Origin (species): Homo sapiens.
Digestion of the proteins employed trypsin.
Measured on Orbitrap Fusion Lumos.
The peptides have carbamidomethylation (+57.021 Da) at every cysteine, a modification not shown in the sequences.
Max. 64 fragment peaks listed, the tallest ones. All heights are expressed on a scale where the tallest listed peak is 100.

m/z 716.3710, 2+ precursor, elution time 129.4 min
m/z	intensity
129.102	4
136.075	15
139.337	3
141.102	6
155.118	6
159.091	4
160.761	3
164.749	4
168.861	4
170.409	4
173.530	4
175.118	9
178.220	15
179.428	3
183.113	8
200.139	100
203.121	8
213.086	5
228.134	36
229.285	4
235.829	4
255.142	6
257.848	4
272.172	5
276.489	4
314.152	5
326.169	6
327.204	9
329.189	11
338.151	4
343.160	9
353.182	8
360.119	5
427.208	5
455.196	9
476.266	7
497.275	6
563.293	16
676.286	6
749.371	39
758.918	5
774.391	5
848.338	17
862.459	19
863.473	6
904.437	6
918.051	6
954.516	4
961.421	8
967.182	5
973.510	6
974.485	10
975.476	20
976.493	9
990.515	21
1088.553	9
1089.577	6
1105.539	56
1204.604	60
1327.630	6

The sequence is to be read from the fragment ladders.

Precursor (2+) at m/z 716.3710: neutral mass 1430.727 Da.

y series, C-terminal end first, starting from the mass of water plus a proton (19.018):
y1 175.118: +156.100 = R
y2 272.172: +97.054 = P
y3 329.189: +57.017 = G
y4 476.266: +147.077 = F
y5 563.293: +87.027 = S
y6 749.371: +186.078 = W
y7 862.459: +113.088 = L/I
y8 990.515: +128.056 = Q
y9 1105.539: +115.024 = D
y10 1204.604: +99.065 = V
End of the y ladder to MH+: 227.13 = possibly A + R, or L/I + N, or Q + V

From the N-terminus, the b series, with one proton (1.007) as its origin:
b2 228.134: +227.127 = possibly A + R, or L/I + N, or Q + V
b3 327.204: +99.070 = V

These steps get as far as (227.127 Da)VDQLWSFGPR, leaving the gaps open. Leu and Ile weigh the same, so both are written L.

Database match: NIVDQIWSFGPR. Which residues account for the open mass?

- NI: calculated 227.127, observed 227.127
Whole peptide: calculated 1430.731 Da, measured 1430.727.

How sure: very high, 99%
Peak assignments: a2 = 200.139 | y10 = 1204.604 | y9 = 1105.539 | y6 = 749.371 | b2 = 228.134 | y8 = 990.515 | y7 = 862.459 | y5 = 563.293 | y3 = 329.189 | int. VDQ = 343.160 | y1 = 175.118 | b3 = 327.204 | y4 = 476.266 | y2-NH3 = 255.142 | y2 = 272.172 | imm(W) = 159.091